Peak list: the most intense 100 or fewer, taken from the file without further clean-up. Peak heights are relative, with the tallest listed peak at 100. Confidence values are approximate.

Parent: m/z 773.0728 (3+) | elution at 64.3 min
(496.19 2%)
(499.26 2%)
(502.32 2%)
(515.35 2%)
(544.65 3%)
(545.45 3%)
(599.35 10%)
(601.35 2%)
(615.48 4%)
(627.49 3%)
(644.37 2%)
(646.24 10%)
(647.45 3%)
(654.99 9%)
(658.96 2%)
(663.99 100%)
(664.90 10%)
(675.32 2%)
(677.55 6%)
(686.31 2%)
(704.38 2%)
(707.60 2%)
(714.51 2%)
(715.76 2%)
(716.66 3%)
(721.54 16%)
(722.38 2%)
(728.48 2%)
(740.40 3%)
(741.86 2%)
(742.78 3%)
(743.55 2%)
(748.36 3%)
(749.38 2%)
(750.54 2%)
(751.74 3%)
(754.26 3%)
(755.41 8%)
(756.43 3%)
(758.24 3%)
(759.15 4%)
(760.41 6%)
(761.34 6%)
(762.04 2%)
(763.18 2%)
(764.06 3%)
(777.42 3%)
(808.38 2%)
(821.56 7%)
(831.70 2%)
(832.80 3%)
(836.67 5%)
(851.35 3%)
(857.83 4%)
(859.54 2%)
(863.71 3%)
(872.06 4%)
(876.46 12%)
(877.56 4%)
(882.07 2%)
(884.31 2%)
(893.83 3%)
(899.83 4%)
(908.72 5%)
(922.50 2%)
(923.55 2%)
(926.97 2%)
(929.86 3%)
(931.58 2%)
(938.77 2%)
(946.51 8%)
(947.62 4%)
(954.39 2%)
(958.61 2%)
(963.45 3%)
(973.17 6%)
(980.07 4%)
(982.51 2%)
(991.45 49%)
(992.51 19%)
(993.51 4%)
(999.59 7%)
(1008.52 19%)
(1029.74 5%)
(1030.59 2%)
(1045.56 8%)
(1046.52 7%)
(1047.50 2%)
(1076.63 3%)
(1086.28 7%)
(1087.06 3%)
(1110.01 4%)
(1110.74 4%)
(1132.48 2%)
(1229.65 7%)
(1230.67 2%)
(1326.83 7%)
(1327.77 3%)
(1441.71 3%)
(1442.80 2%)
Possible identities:
* RFQTIMVDPPSVDETVEILK, probability 99%
PTMs: none | Intensity explained: 50% | Cleavages seen: 10 of 19 | Precursor neutral mass: 2316.197 Da
Labelled peaks:
502.32: y4
601.35: y5
646.24: b5
654.99: y12-18^2+
663.99: y12^2+
686.31: b12^2+
721.54: y13^2+
760.41: b6-17
777.42: b6
808.38: b14^2+
876.46: b7
877.56: b7 isotope
946.51: y8
947.62: y8 isotope
991.45: b8
992.51: b8 isotope
1045.56: y9
1046.52: y9 isotope
1229.65: y11
1230.67: y11 isotope
1441.71: y13
1442.80: y13 isotope

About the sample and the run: The sample was digested using trypsin. Fragmentation was carried out by CID, with LTQ Orbitrap Velos as the instrument. Expect fragment mass errors of up to 0.5 m/z.